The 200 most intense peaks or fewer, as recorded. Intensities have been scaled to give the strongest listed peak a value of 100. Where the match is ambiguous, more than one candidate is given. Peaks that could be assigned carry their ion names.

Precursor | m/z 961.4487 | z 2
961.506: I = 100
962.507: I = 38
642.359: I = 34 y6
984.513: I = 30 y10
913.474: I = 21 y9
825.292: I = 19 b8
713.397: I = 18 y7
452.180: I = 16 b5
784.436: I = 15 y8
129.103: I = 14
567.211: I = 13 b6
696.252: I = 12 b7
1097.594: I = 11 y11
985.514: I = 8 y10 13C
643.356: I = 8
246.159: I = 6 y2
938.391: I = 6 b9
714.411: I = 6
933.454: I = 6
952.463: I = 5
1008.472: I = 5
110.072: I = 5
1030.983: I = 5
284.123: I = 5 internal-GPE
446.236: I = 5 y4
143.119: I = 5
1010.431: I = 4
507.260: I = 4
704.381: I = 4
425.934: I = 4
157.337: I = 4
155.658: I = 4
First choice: (-17.03)-QGGPEDEEIAEAAPVAEAR
Reliability: confident
Modified residues: cyclisation to pyroglutamate on the N-terminus
Precursor mass error: +6.6 ppm
Share of listed intensity explained: 50%
Cleavages seen: 11 of 18
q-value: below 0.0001
Neutral mass: 1920.883 Da
Residues the ladder does not order: Q1-E5, P14-V15, A16-E17, A18-R19

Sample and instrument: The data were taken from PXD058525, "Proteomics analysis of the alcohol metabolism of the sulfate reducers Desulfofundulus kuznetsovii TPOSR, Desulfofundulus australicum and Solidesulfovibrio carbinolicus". Recorded for this sample: material: cells; genotype: wild type; treatment: electron donor: methanol; dose: 20 mM; medium: sulfate basal medium with cobalt and vitamin B12; time: mid-exponential phase. The digest was prepared with trypsin. Acquisition: HCD on Orbitrap Exploris 480.